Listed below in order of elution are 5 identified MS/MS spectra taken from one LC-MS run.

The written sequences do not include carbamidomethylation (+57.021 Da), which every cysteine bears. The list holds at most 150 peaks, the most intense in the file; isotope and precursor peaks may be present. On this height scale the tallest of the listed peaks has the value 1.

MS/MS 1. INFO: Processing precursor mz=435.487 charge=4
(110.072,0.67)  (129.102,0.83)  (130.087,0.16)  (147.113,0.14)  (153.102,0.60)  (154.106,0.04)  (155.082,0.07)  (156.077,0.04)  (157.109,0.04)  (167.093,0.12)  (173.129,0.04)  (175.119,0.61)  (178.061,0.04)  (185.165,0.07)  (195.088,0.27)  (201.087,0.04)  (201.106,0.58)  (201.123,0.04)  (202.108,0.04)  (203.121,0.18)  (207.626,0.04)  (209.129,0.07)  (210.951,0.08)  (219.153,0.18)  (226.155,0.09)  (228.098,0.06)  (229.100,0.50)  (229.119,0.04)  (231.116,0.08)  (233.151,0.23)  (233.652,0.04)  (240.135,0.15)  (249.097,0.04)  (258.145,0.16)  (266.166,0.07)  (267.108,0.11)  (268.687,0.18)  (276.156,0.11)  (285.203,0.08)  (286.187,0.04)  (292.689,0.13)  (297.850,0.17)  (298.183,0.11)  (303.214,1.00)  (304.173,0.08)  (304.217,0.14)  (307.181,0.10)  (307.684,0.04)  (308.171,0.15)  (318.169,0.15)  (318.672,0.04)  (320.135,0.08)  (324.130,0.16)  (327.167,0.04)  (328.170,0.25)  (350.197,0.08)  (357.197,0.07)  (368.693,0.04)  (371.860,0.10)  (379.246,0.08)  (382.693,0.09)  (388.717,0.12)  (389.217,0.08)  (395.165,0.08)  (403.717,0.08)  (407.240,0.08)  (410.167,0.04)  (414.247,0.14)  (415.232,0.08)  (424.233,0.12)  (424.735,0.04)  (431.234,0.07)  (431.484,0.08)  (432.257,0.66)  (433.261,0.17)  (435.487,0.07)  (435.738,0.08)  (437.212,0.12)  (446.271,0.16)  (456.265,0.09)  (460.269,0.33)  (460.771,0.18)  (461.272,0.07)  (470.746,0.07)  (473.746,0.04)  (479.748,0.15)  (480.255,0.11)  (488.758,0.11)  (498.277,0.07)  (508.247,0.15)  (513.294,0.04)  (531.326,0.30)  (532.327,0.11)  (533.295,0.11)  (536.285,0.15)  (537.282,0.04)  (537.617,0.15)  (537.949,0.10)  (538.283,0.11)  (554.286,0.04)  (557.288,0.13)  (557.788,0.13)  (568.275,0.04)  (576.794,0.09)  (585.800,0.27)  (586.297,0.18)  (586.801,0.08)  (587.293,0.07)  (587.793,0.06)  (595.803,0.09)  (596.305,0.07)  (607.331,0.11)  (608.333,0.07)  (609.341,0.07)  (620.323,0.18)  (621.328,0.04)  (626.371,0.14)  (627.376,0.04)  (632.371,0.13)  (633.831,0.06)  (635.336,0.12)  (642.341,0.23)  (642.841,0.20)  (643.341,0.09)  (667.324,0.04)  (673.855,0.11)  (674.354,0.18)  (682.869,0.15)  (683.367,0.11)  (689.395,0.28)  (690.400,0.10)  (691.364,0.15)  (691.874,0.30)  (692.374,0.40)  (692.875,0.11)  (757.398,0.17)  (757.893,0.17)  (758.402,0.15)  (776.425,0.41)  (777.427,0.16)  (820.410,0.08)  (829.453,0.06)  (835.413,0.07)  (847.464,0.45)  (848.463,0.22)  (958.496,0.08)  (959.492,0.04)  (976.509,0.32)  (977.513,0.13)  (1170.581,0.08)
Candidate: KPMVLGHEASGTVEKVG
Assignment confidence: confident
Also possible: none
PTMs: none
Elemental formula: C75H127N21O24S
Matched intensity: 46%
Cleavages seen: 13 of 16
Protein: Sorbitol dehydrogenase (SORD, Q00796)
Peak annotations:
110.07  Imm-H
207.63  y(4)-H2O^2
209.13  b(2)-NH3
226.16  b(2)
266.17  y(5)^2
308.17  y(6)-NH3^2
357.20  b(3)
371.86  y(11)^3
388.72  y(8)^2
389.22  y(8)^2 iso1
414.25  y(4)-H2O
415.23  y(9)-H2O^2
424.23  y(9)^2
424.74  y(9)^2 iso1
431.23  precursor-NH3^4
431.48  precursor-NH3^4 iso1
432.26  y(4)
433.26  y(4) iso1
435.49  precursor^4
435.74  precursor^4 iso1
456.27  b(4)
473.75  b(9)-NH3^2
479.75  y(10)-H2O^2
480.26  y(10)-H2O^2 iso1
488.76  y(10)^2
498.28  int PMVLG
531.33  y(5)
532.33  y(5) iso1
537.62  y(16)^3
537.95  y(16)^3 iso1
538.28  y(16)^3 iso2
554.29  b(11)^2
557.29  y(11)^2
557.79  y(11)^2 iso1
576.79  y(12)-H2O^2
585.80  y(12)^2
586.30  y(12)^2 iso1
586.80  y(12)^2 iso2
595.80  b(12)-H2O^2
596.31  b(12)-H2O^2 iso1
609.34  b(6)-NH3
626.37  b(6)
627.38  b(6) iso1
632.37  y(6)
633.83  y(13)-NH3^2
642.34  y(13)^2
642.84  y(13)^2 iso1
643.34  y(13)^2 iso2
682.87  y(14)-H2O^2
683.37  y(14)-H2O^2 iso1
689.40  y(7)
690.40  y(7) iso1
691.87  y(14)^2
692.37  y(14)^2 iso1
692.88  y(14)^2 iso2
757.40  y(15)^2
757.89  y(15)^2 iso1
776.43  y(8)
777.43  y(8) iso1
829.45  y(9)-H2O
847.46  y(9)
848.46  y(9) iso1
958.50  y(10)-H2O
959.49  y(10)-H2O iso1
976.51  y(10)
977.51  y(10) iso1
1170.58  y(12)

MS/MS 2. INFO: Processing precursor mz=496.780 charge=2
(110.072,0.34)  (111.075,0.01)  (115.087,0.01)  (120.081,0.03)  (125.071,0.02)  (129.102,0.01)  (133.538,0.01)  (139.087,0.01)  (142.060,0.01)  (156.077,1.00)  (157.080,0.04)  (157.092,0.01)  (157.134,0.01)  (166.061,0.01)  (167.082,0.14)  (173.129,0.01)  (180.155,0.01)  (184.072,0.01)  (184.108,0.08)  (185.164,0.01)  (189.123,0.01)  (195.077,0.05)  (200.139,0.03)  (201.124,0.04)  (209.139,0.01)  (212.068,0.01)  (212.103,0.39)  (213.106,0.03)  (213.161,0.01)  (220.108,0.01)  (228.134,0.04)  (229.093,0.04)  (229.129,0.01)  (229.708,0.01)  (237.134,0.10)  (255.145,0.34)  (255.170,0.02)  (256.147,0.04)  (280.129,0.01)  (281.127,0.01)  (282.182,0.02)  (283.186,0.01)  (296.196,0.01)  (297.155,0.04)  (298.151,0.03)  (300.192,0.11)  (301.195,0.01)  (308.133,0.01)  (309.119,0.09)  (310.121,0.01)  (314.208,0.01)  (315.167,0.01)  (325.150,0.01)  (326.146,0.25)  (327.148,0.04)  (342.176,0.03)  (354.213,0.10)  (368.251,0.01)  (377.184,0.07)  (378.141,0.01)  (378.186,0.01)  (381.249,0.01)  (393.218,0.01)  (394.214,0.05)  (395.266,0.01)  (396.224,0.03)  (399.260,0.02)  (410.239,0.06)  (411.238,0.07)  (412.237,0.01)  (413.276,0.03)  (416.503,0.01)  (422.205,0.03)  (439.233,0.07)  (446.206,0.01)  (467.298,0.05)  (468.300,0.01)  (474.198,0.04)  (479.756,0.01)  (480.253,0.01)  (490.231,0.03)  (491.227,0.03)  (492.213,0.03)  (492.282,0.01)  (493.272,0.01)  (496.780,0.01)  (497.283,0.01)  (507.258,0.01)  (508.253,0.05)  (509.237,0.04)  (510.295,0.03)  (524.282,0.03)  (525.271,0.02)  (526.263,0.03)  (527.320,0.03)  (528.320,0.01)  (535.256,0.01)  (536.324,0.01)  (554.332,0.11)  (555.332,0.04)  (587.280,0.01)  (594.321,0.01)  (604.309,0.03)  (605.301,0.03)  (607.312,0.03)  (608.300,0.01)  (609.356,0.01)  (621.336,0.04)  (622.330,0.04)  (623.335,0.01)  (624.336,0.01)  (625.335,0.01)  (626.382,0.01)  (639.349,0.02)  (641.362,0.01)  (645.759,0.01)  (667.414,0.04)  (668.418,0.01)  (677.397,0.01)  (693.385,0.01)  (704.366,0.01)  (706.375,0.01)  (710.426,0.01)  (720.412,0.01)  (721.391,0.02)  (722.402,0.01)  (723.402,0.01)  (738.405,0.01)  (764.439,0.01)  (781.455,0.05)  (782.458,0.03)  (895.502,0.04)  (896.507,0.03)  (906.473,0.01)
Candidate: PNNLSLVVH
Assignment confidence: confident
Also possible: none
PTMs: none
Elemental formula: C44H73N13O13
Matched intensity: 77%
Cleavages seen: 8 of 8
Protein: Sorbitol dehydrogenase (SORD, Q00796)
Peak annotations:
110.07  Imm-H
111.08  Imm-H iso1
156.08  y(1)
157.08  y(1) iso1
173.13  int LS-CO
184.11  a(2)
185.16  int LV-CO
195.08  b(2)-NH3
200.14  int NL-CO
201.12  int LS
212.10  b(2)
213.11  b(2) iso1
213.16  int LV
228.13  int NL
229.09  int NN
237.13  y(2)-H2O
255.15  y(2)
256.15  y(2) iso1
282.18  int SLV-H2O
283.19  int SLV-H2O iso1
296.20  int LSL-H2O
297.16  int NLS-H2O
298.15  a(3)
300.19  int SLV
301.20  int SLV iso1
308.13  b(3)-H2O
309.12  b(3)-NH3
310.12  b(3)-NH3 iso1
314.21  int LSL
315.17  int NLS
326.15  b(3)
327.15  b(3) iso1
342.18  int NNL
354.21  y(3)
399.26  int SLVV
411.24  a(4)
412.24  a(4) iso1
413.28  int LSLV
422.21  b(4)-NH3
439.23  b(4)
467.30  y(4)
468.30  y(4) iso1
496.78  precursor^2
497.28  precursor^2 iso1
508.25  b(5)-H2O
509.24  b(5)-NH3
526.26  b(5)
536.32  y(5)-H2O
554.33  y(5)
555.33  y(5) iso1
621.34  b(6)-H2O
639.35  b(6)
667.41  y(6)
668.42  y(6) iso1
720.41  b(7)-H2O
721.39  b(7)-NH3
781.46  y(7)
782.46  y(7) iso1
895.50  y(8)
896.51  y(8) iso1

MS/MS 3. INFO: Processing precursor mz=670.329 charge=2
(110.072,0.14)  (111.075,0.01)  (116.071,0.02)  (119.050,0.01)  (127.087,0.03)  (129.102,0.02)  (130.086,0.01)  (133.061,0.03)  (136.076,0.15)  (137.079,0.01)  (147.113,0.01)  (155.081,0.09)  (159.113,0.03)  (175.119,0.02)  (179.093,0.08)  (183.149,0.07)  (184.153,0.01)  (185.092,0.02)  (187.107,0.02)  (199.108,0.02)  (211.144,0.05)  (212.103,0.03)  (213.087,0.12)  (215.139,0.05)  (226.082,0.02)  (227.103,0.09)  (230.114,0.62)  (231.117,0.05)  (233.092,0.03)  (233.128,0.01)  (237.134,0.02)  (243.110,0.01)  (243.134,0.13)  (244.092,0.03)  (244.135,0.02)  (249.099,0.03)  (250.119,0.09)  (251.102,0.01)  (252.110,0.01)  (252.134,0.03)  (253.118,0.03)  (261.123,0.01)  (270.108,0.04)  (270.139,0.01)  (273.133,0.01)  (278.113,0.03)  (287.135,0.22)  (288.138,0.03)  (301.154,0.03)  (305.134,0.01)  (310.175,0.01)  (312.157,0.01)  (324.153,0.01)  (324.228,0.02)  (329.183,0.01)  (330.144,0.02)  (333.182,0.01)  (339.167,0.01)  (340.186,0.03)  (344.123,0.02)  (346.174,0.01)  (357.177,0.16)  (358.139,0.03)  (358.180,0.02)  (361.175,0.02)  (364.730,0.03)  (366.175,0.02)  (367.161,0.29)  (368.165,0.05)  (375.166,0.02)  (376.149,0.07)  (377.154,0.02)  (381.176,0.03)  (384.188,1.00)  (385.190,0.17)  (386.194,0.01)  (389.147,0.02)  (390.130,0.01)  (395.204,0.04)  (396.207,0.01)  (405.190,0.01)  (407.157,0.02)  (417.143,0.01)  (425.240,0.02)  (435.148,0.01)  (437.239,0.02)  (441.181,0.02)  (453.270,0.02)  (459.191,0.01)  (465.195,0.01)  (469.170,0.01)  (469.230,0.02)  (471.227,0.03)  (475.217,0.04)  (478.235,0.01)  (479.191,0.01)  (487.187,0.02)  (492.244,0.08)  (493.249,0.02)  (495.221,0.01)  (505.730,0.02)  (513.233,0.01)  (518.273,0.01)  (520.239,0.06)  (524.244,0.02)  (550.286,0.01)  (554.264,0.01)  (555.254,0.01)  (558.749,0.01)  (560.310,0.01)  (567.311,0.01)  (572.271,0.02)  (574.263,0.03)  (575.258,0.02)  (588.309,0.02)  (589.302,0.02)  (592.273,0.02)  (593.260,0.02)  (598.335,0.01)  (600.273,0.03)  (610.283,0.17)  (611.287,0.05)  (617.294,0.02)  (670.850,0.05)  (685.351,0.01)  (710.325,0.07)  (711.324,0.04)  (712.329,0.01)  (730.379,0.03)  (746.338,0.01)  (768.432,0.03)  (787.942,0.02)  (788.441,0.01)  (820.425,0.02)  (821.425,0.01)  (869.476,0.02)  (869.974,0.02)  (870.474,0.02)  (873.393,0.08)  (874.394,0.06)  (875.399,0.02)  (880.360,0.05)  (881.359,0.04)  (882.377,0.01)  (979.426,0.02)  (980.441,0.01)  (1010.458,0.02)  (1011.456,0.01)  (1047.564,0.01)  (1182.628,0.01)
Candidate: LENYPIPEPGPN
Assignment confidence: confident
Also possible: none
PTMs: none
Elemental formula: C61H90N14O20
Matched intensity: 70%
Cleavages seen: 10 of 11
Protein: Sorbitol dehydrogenase (SORD, Q00796)
Peak annotations:
127.09  int PG-CO
133.06  y(1)
136.08  Imm-Y
137.08  Imm-Y iso1
155.08  int PG
183.15  int PI-CO
184.15  int PI-CO iso1
199.11  int PE-CO
211.14  int PI
212.10  y(2)-H2O
213.09  y(2)-NH3
215.14  a(2)
226.08  int EN-H2O
227.10  int PE
230.11  y(2)
231.12  y(2) iso1
233.13  int YP-CO
243.13  b(2)
244.09  int EN
244.14  b(2) iso1
250.12  int NY-CO
252.13  int PGP
261.12  int YP
270.11  y(3)-NH3
278.11  int NY
287.14  y(3)
288.14  y(3) iso1
324.15  int PEP
329.18  a(3)
339.17  b(3)-H2O
340.19  int IPE
357.18  b(3)
358.18  b(3) iso1
366.18  y(4)-H2O
367.16  y(4)-NH3
368.17  y(4)-NH3 iso1
375.17  int NYP
381.18  int PEPG
384.19  y(4)
385.19  y(4) iso1
386.19  y(4) iso2
389.15  int ENY-H2O
407.16  int ENY
437.24  int PIPE
492.24  a(4)
493.25  a(4) iso1
495.22  y(5)-H2O
513.23  y(5)
520.24  b(4)
589.30  a(5)
592.27  y(6)-H2O
593.26  y(6)-NH3
610.28  y(6)
611.29  y(6) iso1
617.29  b(5)
730.38  b(6)
820.43  y(8)
821.43  y(8) iso1

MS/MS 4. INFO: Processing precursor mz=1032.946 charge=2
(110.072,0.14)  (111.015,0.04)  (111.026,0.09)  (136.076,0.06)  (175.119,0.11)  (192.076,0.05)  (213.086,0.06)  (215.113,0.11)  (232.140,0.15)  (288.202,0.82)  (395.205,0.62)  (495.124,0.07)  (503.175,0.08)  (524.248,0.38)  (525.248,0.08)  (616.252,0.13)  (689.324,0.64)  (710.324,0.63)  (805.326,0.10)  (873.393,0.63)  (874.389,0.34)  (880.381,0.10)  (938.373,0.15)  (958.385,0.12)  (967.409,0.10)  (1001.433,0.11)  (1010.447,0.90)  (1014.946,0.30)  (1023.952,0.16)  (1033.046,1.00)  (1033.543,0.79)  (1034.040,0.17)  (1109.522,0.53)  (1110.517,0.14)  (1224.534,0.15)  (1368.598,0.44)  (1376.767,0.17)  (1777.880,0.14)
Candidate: [Carbamyl]-HSVGICGSDVHYWEYGR
Assignment confidence: probable
Also possible: none
PTMs: carbamylation on the N-terminus
Elemental formula: C90H125N27O28S
Matched intensity: 54%
Cleavages seen: 10 of 16
Protein: Sorbitol dehydrogenase (SORD, Q00796)
Peak annotations:
110.07  Imm-H
136.08  Imm-Y
175.12  y(1)
215.11  y(2)-NH3
232.14  y(2)
395.21  y(3)
524.25  y(4)
525.25  y(4) iso1
616.25  int HYWE
710.32  y(5)
873.39  y(6)
874.39  y(6) iso1
938.37  b(9)-H2O
1010.45  y(7)
1023.95  precursor-H2O^2
1109.52  y(8)
1110.52  y(8) iso1
1224.53  y(9)
1368.60  y(11)

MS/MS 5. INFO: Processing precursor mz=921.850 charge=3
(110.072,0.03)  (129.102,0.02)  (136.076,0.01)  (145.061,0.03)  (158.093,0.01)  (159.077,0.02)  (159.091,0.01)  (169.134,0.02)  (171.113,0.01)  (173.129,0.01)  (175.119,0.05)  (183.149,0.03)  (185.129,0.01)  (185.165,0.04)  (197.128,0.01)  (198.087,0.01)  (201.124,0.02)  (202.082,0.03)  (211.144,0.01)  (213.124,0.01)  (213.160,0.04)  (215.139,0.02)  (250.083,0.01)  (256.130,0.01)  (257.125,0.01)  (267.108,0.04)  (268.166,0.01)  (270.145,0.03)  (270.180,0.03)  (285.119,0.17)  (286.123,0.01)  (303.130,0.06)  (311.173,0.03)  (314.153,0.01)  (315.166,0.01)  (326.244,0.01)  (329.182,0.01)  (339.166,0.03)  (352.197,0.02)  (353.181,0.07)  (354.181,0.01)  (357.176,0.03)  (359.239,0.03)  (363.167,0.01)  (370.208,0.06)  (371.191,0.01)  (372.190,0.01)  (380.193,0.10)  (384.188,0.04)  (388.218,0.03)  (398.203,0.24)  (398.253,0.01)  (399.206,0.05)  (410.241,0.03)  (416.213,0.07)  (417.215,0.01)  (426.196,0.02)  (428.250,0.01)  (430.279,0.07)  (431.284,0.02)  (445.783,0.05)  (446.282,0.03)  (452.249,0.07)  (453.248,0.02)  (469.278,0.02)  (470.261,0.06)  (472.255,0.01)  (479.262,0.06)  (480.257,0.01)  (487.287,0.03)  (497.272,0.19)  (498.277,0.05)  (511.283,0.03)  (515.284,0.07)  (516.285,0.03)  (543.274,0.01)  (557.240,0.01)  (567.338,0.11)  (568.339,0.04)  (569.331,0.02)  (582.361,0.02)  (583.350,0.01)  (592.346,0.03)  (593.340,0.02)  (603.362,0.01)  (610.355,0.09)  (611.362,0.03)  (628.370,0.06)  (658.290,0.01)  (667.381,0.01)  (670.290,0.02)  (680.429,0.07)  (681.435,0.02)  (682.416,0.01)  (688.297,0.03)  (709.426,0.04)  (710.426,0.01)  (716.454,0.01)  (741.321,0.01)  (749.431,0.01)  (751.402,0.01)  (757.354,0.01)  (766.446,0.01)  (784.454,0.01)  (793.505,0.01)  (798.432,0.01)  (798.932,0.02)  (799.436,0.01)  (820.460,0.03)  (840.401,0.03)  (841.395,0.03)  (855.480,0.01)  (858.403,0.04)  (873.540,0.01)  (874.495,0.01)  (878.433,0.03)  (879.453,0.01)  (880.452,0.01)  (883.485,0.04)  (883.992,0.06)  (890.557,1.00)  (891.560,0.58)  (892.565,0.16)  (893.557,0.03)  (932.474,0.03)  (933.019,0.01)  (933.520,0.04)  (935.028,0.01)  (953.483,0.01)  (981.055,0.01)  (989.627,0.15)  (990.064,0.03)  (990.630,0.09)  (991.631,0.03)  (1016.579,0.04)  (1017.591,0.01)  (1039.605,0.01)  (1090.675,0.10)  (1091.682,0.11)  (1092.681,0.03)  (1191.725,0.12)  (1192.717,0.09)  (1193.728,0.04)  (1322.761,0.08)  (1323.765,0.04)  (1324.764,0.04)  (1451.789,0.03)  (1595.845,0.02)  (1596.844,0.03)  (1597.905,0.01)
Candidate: TRSGGNLVLVGLGSEMTTVPLLHAAIR at M+1
Assignment confidence: probable
Also possible: none
PTMs: none
Elemental formula: C120H208N36O36S
Matched intensity: 51%
Cleavages seen: 15 of 26
Protein: Sorbitol dehydrogenase (SORD, Q00796)
Peak annotations:
110.07  Imm-H
158.09  y(1)-NH3
175.12  y(1)
202.08  int SGG
270.18  int LVG
315.17  int GLGS
326.24  int LVL
359.24  y(3)
430.28  y(4)
431.28  y(4) iso1
445.78  y(8)^2
446.28  y(8)^2 iso1
567.34  y(5)
568.34  y(5) iso1
603.36  int PLLHAA
680.43  y(6)
681.44  y(6) iso1
793.51  y(7)
798.43  y(15)^2
798.93  y(15)^2 iso1
799.44  y(15)^2 iso2
873.54  y(8)-NH3
883.49  y(17)^2
883.99  y(17)^2 iso1
890.56  y(8)
891.56  y(8) iso1
892.57  y(8) iso2
933.02  y(18)^2
933.52  y(18)^2 iso1
981.06  y(19)-NH3^2
989.63  y(9)
990.63  y(9) iso1
991.63  y(9) iso2
1090.68  y(10)
1091.68  y(10) iso1
1092.68  y(10) iso2
1191.73  y(11)
1322.76  y(12)
1323.77  y(12) iso1
1324.76  y(12) iso2
1451.79  y(13)
1595.85  y(15)
1596.84  y(15) iso1

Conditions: Source organism: Homo sapiens. Fragmentation was carried out by HCD.